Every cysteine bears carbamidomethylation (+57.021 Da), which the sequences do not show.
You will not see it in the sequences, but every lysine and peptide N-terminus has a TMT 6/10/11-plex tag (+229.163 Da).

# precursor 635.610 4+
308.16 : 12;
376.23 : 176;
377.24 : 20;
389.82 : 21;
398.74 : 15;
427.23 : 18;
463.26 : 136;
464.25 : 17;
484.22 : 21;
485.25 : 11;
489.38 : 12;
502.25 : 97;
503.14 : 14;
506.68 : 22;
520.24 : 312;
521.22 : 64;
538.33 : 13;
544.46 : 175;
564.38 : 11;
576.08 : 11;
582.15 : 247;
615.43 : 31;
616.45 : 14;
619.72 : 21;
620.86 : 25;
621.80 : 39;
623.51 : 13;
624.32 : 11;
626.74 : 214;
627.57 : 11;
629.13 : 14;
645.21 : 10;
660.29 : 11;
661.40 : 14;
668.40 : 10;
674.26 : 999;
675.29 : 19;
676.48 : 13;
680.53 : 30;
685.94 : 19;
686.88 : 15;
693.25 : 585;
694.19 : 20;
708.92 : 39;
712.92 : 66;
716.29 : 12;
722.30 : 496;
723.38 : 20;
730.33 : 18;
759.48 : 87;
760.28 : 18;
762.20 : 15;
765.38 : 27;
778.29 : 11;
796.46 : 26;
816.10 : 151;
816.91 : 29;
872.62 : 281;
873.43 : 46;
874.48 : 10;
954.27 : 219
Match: RPELTETADQFILYLGSK
Confidence: confident
Mods: only the fixed ones | Molecular formula: C110[13C]8H189N25[15N]2O34 | Matched intensity: 33% | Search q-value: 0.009 | Protein match: Laminin subunit alpha-4 (LAMA4, Q16363) | Position in protein: 871-888
Fragment annotation: 376.23: y1, 377.24: y1 isotope, 463.26: y2, 464.25: y2 isotope, 502.25: y3-H2O, 503.14: y3-H2O isotope, 520.24: y3, 521.22: y3 isotope, 615.43: y4-H2O, 616.45: y4-H2O isotope, 621.80: b9 2+, 759.48: b11 2+, 796.46: y5, 816.10: b12 2+, 872.62: b13 2+, 954.27: b14 2+

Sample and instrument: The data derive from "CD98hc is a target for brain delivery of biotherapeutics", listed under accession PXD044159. The sample comes from Homo sapiens. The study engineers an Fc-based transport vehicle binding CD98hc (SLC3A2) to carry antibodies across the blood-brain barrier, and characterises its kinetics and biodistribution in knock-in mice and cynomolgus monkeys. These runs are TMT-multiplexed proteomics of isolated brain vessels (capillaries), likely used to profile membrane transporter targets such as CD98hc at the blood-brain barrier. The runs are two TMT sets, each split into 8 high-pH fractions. Protease: trypsin. How were the spectra acquired? On Orbitrap Fusion, using CID. Fragments were measured at unit resolution, so match them within 0.5 m/z.